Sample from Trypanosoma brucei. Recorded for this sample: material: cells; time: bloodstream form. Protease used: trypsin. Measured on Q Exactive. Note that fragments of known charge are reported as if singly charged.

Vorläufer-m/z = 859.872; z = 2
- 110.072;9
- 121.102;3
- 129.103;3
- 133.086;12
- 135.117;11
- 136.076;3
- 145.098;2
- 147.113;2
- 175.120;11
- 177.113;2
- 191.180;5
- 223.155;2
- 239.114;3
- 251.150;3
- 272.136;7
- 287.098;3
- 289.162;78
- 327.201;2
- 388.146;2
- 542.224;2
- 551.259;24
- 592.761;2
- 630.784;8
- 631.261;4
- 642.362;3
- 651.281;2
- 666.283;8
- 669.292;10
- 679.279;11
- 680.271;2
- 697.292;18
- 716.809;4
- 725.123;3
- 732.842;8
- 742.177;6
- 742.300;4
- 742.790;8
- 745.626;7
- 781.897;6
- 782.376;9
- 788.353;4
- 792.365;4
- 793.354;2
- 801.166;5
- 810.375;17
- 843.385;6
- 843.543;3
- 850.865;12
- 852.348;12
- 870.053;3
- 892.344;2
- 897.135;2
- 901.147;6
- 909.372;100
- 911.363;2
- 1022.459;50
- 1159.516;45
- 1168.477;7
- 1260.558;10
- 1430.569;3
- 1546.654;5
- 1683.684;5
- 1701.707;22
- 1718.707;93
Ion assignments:
175.120,y1 +R
289.162,y2 +N
551.259,y4 +FD
666.283,y5 +D
852.348,y7 +GE
909.372,y8 +G
1022.459,y9 +L
1159.516,y10 +H
1260.558,y11 +T
630.784,y11^2
716.809,y13^2 +GD
1546.654,y14 +N
697.292,b7
810.375,b8 +L
1168.477,b12
1430.569,b14 +FD
272.136,y2-17
892.344,y8-17
542.224,b6-18
679.279,b7-18
680.271,b7-17
792.365,b8-18
793.354,b8-17
145.098,a2
669.292,a7
782.376,a8
850.865,prec-18^2
223.155,internal HL-28
239.114,internal TH
251.150,internal HL
287.098,internal NGD
388.146,internal TNGD
110.072,immonium H
Top candidate: ATNGDTHLGGEDFDNR
Match confidence: 99%
Explained intensity: 66% | Bond coverage: 11 of 15 | Measured neutral mass: 1717.729 Da | Order taken from the database: A1-T2, G4-D5, G10-E11, F13-D14